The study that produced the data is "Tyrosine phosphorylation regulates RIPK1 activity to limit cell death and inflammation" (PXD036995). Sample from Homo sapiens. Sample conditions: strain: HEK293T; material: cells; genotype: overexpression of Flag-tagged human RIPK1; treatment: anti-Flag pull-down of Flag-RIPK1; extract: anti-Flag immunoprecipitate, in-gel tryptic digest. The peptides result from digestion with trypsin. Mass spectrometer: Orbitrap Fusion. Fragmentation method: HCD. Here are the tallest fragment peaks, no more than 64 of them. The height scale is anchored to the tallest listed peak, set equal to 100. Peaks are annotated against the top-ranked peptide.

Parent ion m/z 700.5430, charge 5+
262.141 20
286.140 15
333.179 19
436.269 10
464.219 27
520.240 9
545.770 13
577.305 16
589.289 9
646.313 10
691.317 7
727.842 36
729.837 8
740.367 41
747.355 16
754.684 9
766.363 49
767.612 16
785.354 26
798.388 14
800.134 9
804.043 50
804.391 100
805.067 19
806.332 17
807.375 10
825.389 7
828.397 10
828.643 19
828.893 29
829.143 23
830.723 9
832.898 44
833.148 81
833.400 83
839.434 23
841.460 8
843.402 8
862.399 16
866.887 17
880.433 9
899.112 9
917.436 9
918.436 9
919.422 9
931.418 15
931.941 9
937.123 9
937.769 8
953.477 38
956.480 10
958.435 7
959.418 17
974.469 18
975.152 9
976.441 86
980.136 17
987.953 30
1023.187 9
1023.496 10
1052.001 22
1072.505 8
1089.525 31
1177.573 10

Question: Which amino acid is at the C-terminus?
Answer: Lysine (K).

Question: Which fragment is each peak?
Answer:
mz,ion
262.141,y2+
333.179,y3+
464.219,y4+
577.305,y5+
740.367,y6+
839.434,y7+
953.477,y8+
545.770,y9++
1177.573,y10+
589.289,y10++
646.313,y11++
727.842,y12++
785.354,y13++
866.887,y14++
931.418,y15++
987.953,y16++
1052.001,y17++
747.355,y18+++
766.363,y19+++
937.123,y24+++
980.136,y25+++
286.140,b3+
862.399,b8+
976.441,b9+
1089.525,b10+
958.435,b9-H2O+
959.418,b9-NH3+
1072.505,b10-NH3+
956.480,b17-H2O++
436.269,internal-LGHK
520.240,internal-DFKE

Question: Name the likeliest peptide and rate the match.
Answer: GIDFKEDGNILGHKLEYN(+0.98)YNSHNVYIMADK (95%)

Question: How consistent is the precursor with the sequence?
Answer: m/z (calc) = 700.5385; error = +6.4 ppm.